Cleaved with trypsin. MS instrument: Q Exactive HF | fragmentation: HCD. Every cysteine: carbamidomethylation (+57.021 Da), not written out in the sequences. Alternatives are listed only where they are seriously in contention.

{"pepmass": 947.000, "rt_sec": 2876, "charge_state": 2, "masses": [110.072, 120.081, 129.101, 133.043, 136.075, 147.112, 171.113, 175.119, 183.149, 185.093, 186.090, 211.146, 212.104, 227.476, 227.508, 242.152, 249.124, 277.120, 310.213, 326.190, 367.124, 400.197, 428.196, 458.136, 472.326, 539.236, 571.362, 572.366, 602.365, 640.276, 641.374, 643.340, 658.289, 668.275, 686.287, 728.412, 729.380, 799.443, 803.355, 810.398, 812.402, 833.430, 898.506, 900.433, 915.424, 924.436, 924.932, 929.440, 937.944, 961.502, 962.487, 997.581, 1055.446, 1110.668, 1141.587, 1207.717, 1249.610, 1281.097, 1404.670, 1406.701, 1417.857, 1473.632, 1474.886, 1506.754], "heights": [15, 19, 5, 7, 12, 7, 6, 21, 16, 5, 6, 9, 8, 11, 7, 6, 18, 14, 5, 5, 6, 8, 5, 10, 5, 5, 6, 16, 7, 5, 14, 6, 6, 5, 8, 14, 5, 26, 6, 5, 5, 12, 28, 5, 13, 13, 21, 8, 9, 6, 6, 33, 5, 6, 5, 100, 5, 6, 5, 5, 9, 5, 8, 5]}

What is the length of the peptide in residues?
A total of 18 residues.

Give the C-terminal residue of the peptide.
R, that is, arginine.

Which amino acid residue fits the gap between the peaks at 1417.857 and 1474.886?
The distance between the peaks is 57.029, which fits the residue mass of glycine (G), 57.021.

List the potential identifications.
EECGPLPIVVASPQGALR
Estimated probability: 0.99

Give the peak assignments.
Imm-C(cam) at 133.043, internal VA at 171.113, y1 at 175.119, internal PL-CO at 183.149, internal SP at 185.093, internal QG at 186.090, internal PL at 211.146, internal GAL at 242.152, internal PIV at 310.213, internal CGPL at 428.196, b4-H2O at 458.136, y6 at 641.374, a6 at 658.289, b6-H2O at 668.275, b6 at 686.287, y7 at 728.412, y8 at 799.443, y9 at 898.506, y10 at 997.581, y11 at 1110.668, y12 at 1207.717, y14 at 1417.857, y15 at 1474.886

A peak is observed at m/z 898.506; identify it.
The ion y9 gives the peak at m/z 898.506; it corresponds to the last 9 residues (VASPQGALR), charge 1+.

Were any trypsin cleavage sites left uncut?
Missed sites: 0.

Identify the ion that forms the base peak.
The m/z 1207.717 peak is y12, meaning the last 12 residues (PIVVASPQGALR), charge 1+.

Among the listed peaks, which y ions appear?
y1, y6, y7, y8, y9, y10, y11, y12, y14 and y15.